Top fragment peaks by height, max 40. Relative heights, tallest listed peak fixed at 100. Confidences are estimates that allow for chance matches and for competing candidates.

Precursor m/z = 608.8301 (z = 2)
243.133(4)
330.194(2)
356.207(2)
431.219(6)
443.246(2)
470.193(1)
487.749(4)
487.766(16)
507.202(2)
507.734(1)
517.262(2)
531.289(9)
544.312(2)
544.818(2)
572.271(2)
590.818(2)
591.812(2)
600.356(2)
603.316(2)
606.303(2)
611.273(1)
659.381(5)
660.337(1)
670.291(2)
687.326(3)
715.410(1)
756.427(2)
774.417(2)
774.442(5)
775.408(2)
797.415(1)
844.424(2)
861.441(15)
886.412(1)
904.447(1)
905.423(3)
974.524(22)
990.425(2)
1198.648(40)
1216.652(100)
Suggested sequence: EILSDKENIR - very high
Chemical formula: C51H89N15O19; Calculated monoisotopic mass: 1215.6459 Da; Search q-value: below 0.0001; Protein match: OmpA family protein (BruAb1_1699, Q57BG6); Position in protein: 205-214; Species: Brucella abortus; Precursor neutral mass: 1215.646 Da; Residues whose order the peaks leave open: E7-R10
Interpreted peaks: 243.133 -> b2, 330.194 -> y5^2, 431.219 -> y7^2, 443.246 -> b4, 487.766 -> y8^2, 531.289 -> y4, 544.312 -> y9^2, 544.818 -> y9^2 M+1, 659.381 -> y5, 774.417 -> y6, 844.424 -> y7-NH3, 861.441 -> y7, 974.524 -> y8, 1216.652 -> prec

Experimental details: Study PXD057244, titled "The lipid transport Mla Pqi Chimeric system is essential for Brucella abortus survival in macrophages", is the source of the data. The sample under study is from Brucella abortus. Recorded for this sample: material: cell lysate; extract: Strep-tag affinity pull-down of MpcA (MagStrep XT beads). Peptides were produced with trypsin as the protease. Acquired on timsTOF Pro.